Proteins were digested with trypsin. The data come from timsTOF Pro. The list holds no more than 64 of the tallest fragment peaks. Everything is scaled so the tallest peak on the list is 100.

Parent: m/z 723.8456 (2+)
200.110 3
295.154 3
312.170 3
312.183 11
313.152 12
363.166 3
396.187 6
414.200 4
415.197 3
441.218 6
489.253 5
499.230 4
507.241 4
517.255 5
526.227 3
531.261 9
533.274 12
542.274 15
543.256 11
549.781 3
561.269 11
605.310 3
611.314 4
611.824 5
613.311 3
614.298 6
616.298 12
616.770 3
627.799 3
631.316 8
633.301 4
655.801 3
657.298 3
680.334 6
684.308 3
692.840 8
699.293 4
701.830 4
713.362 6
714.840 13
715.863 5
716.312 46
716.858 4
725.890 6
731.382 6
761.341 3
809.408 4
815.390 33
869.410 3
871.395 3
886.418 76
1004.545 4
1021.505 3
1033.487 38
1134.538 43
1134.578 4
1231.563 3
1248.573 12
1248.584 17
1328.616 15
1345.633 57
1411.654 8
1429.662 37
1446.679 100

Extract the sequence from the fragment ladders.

Precursor m/z 723.8456 at 2+ works out to 1445.677 Da neutral mass.

Reading the y ions from the C-terminus, with water plus a proton (19.018) as the start:
y2 312.183: +293.165 = a mass that would fit H + R
y3 441.218: +129.035 = E
y4 542.274: +101.056 = T
y5 716.312: +174.038 = C(+71.04)
y6 815.390: +99.078 = V
y7 886.418: +71.028 = A
y8 1033.487: +147.069 = F
y9 1134.538: +101.051 = T
y10 1248.584: +114.046 = N
y11 1345.633: +97.049 = P
Intact peptide (MH+) less the final y ion: 101.05 = T

b ladder as read from the N-terminus, with a proton (1.007) as the base:
b? 313.152: +312.145 = a stretch of undetermined residues
b? 414.200: +101.048 = T
b? 561.269: +147.069 = F
b? 731.382: +170.113 = a mass that would fit A + V, or G + L/I

What the steps support is TPNTFAVC(pam)TE<gap 293.165>; they leave the rest open.

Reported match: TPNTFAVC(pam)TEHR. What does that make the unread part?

Gap 293.165 -> HR (293.160)
Peptide mass: 1445.672 Da (calculated).

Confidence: near certain, 99%
Fragment ions: 295.154: y2-NH3, 312.183: y2, 313.152: b3, 363.166: int. NTF, 396.187: b4-H2O, 414.200: b4, 441.218: y3, 517.255: y8^2, 531.261: int. PNTFA, 533.274: a5, 542.274: y4, 543.256: b5-H2O, 561.269: b5, 614.298: b6-H2O, 699.293: y5-NH3, 713.362: b7-H2O, 714.840: parent-H2O^2, 716.312: y5, 731.382: b7, 815.390: y6, 869.410: y7-NH3, 886.418: y7, 1033.487: y8, 1134.538: y9, 1231.563: y10-NH3, 1248.584: y10, 1328.616: y11-NH3, 1345.633: y11, 1446.679: parent